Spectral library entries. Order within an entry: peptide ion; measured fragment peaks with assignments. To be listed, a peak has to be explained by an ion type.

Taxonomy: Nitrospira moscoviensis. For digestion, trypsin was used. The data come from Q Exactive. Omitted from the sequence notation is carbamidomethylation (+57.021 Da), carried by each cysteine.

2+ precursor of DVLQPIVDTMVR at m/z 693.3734
    101.071; 12 imm Q
    175.118; 10 y(1)+
    183.148; 10 internal PI-CO
    187.107; 49 a(2)+
    211.142; 7 internal PI
    215.102; 58 b(2)+
    242.149; 30 internal LQ
    257.161; 2 y(2)-NH3+
    274.187; 2 y(2)+
    310.210; 3 internal PIV
    328.185; 14 b(3)+
    405.225; 2 y(3)+
    465.756; 6 y(8)++
    506.273; 26 y(4)+
    520.781; 8 y(9)-H2O++
    526.285; 2 internal PIVDT
    621.301; 8 y(5)+
    720.366; 13 y(6)+
    913.471; 3 y(8)-NH3+
    930.503; 100 y(8)+
    1040.542; 2 y(9)-H2O+
    1041.529; 9 y(9)-NH3+
Posterior probability: 0.99